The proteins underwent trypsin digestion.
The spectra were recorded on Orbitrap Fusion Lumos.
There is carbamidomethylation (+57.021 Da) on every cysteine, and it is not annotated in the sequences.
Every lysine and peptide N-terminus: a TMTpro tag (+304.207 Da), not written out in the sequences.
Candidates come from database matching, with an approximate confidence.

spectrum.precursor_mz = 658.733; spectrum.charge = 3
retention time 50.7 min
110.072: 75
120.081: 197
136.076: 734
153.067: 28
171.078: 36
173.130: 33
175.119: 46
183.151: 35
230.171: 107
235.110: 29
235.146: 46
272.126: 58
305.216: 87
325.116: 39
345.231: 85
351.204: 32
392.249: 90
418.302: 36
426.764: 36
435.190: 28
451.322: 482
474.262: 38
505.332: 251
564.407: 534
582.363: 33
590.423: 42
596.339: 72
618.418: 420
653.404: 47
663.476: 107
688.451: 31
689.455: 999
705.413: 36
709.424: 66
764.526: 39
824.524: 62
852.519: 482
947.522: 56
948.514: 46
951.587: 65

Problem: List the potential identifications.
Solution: {"SLIAYVGDSTVLK": 0.99}

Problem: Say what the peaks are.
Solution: 136.076 immonium Y | 235.110 internal AY | 272.126 internal VGD | 305.216 tag ion | 392.249 b1 | 435.190 internal YVGD | 451.322 y1 | 505.332 b2 | 564.407 y2 | 590.423 a3 | 618.418 b3 | 663.476 y3 | 689.455 b4 | 764.526 y4 | 824.524 a5 | 852.519 b5 | 951.587 b6